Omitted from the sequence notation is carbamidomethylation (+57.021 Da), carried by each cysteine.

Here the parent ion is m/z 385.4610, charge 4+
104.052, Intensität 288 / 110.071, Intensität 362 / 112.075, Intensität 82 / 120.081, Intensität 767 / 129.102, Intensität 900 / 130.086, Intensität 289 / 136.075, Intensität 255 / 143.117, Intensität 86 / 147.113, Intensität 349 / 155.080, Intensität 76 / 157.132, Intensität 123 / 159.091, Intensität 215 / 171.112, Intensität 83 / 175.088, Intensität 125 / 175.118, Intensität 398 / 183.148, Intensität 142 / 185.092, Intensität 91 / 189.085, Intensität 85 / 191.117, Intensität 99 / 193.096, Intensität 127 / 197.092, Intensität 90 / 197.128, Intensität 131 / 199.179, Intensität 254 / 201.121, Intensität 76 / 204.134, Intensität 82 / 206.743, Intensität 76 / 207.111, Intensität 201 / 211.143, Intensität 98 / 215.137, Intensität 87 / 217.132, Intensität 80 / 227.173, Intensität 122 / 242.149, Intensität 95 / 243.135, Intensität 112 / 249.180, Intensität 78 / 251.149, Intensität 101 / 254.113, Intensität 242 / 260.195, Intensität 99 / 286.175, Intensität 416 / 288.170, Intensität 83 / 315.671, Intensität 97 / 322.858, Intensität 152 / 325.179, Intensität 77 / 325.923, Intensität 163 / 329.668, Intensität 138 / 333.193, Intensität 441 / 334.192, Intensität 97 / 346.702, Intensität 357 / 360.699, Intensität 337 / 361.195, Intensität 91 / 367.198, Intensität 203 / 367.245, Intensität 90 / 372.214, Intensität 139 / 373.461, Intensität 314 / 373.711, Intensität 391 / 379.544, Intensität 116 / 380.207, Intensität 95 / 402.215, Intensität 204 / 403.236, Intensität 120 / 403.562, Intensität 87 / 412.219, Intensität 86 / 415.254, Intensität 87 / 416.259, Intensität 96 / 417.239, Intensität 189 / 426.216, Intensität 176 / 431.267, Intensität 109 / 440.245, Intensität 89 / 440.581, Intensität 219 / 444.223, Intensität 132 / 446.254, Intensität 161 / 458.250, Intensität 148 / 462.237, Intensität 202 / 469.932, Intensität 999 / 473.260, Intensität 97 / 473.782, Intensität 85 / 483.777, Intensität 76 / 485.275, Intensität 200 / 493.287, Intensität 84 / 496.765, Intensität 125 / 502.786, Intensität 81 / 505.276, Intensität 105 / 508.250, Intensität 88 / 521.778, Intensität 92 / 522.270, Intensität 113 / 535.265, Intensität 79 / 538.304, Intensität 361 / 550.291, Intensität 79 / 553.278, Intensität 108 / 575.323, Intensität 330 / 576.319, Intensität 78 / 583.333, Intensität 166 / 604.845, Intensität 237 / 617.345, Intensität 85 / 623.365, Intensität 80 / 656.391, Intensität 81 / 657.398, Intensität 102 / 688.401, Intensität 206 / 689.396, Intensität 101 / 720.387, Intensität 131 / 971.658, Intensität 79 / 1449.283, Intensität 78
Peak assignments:
* 147.11 = y1
* 333.19 = y2
* 462.24 = y3
* 575.32 = y4
* 688.40 = y5
* 604.85 = y10^2
* 403.56 = y10^3
* 446.25 = y11^3
* 469.93 = y12^3
* 426.22 = b8^2
* 129.10 = y1-18
* 130.09 = y1-17
* 444.22 = y3-18
* 440.25 = y7-17^2
* 175.09 = a2
* 104.05 = imm M
* 110.07 = imm H
* 159.09 = imm W
Proposed peptide: MAQGRVAHLIEWK
Chance of being right: 0.99
Modified residues: none
Elemental formula: C69H111N21O17S
Error: -2.5 ppm
Share of listed intensity explained: 32%
Bonds covered: 8 of 12
Residues the ladder does not order: G4-H8

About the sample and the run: Sample conditions: run type: standard. Fragmentation by HCD. Material: synthetic peptides.